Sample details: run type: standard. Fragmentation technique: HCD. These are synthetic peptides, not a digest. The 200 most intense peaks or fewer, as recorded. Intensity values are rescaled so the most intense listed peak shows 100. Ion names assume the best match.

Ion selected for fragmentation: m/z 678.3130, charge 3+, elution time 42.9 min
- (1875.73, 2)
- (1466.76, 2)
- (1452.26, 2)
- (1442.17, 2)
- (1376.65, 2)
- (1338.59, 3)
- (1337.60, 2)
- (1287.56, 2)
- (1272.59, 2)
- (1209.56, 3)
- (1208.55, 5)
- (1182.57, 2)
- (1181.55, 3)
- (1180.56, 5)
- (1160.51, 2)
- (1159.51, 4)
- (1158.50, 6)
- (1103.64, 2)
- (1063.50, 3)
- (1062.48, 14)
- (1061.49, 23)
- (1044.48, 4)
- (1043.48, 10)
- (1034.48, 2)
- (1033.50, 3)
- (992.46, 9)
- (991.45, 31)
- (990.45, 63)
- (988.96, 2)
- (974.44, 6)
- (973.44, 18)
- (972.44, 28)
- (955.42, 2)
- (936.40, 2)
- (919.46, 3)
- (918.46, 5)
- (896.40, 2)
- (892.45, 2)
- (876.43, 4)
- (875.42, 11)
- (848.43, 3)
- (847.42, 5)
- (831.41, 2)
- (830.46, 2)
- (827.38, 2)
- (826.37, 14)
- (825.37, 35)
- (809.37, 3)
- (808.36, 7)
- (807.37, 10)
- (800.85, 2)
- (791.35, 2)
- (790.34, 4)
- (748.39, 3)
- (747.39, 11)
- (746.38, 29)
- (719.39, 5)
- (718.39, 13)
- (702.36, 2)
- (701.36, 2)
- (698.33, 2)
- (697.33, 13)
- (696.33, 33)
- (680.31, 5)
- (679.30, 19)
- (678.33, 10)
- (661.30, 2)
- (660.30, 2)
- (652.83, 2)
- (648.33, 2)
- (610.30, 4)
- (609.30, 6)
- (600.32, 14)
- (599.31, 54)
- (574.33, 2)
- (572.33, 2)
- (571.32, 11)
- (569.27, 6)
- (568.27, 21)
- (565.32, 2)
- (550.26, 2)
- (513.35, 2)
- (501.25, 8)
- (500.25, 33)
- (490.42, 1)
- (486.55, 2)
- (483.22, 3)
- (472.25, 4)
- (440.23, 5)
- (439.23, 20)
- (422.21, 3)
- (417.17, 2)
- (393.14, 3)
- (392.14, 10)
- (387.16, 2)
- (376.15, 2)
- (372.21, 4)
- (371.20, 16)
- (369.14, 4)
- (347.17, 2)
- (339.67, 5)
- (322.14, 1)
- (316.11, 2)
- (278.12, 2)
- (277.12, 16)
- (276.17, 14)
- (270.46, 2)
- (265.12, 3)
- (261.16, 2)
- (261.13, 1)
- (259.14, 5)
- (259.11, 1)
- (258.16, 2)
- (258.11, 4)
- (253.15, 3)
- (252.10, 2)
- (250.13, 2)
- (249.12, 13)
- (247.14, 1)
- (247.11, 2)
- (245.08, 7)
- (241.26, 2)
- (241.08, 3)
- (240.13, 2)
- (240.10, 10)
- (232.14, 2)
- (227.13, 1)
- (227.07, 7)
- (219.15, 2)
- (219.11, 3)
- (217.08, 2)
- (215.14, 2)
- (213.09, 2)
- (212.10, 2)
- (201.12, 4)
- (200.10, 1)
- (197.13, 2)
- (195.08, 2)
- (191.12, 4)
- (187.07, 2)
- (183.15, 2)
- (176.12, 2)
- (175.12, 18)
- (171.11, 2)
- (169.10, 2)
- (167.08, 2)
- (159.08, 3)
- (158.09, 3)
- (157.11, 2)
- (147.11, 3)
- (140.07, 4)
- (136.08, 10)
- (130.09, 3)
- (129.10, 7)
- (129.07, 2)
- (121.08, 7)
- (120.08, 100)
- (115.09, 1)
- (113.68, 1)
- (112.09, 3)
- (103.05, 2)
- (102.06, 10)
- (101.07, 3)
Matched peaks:
120.08	b2-NH3++
990.45	b8
599.31	b5
825.37	y6
500.25	b4
696.33	y5
991.45	b8 isotope
746.38	b6
972.44	y7
1061.49	b9
568.27	y4
439.23	y3
175.12	y1
973.44	y7 isotope
371.20	b3
277.12	int(FE)
276.17	y2
826.37	y6 isotope
1062.48	b9 isotope
600.32	b5 isotope
697.33	y5 isotope
718.39	a6
249.12	int(FE-CO)
875.42	b7
747.39	b6 isotope
571.32	a5
1043.48	y8
240.10	int(EQ-H2O)
807.37	y6-H2O
102.06	imm. E
136.08	imm. Y
392.14	int(FED)
992.46	b8 2nd isotope
501.25	b4 isotope
245.08	int(DE)
227.07	int(DE-H2O)
569.27	y4 isotope
1158.50	y9
974.44	y7 2nd isotope
440.23	y3 isotope
1208.55	b10
339.67	y5-H2O++
719.39	a6 isotope
1180.56	a10
259.14	y2-NH3
258.11	int(EQ)
372.21	b3 isotope
1159.51	y9 isotope
876.43	b7 isotope
472.25	a4
191.12	int(AF-CO)
158.09	y1-NH3
1063.50	b9 2nd isotope
101.07	imm. Q
483.22	b4-NH3
1033.50	a9
265.12	int(YT)
1209.56	b10 isotope
159.08	int(DA-CO)
1338.59	b11 isotope
422.21	y3-NH3
219.11	int(AF)
393.14	int(FED) isotope
748.39	b6 2nd isotope
112.09	imm. R-NH3
316.11	int(EDA)
1160.51	y9 2nd isotope
1337.60	b11
1287.56	y10
660.30	b11-H2O++
187.07	int(DA)
157.11	y1-H2O
278.12	int(FE) isotope
955.42	y7-NH3
258.16	y2-H2O
550.26	y4-H2O
827.38	y6 2nd isotope
250.13	int(FE-CO) isotope
219.15	int(VF-CO)
176.12	y1 isotope
217.08	int(DE-CO)
247.14	int(VF)
259.11	int(EQ) isotope
Proposed peptides:
- RVDEVFEDAFEQEYTR (secure, 99%)
Molecular formula: C89H129N23O32
Mass error: -0.1 ppm
Measured neutral mass: 2031.917 Da
Residues whose order the peaks leave open: R1-D3